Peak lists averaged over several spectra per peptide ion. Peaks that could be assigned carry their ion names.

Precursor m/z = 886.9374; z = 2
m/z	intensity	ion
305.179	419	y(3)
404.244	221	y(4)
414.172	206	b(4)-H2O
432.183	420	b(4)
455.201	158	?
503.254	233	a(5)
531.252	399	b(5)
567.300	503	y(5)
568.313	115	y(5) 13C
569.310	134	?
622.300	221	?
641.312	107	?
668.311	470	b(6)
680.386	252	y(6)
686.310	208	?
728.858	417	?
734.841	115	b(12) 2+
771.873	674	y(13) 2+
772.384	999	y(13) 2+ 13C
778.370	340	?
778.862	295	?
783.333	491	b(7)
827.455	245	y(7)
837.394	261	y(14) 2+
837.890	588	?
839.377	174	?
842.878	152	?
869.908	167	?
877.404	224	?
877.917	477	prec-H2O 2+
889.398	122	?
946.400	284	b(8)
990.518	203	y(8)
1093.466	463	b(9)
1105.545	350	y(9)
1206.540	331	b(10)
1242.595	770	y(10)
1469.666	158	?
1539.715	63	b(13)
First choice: VMSNVHDYFIYVASK, probability 0.99
Molecular formula: C82H121N19O23S; Calculated mass: 1771.8603 Da; Intensity explained: 72%; Backbone bonds with an ion: 12 of 14; Stretches of unproven order: S3-N4, S14-K15

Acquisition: The sample originates from Zea mays. Fragmentation | CID.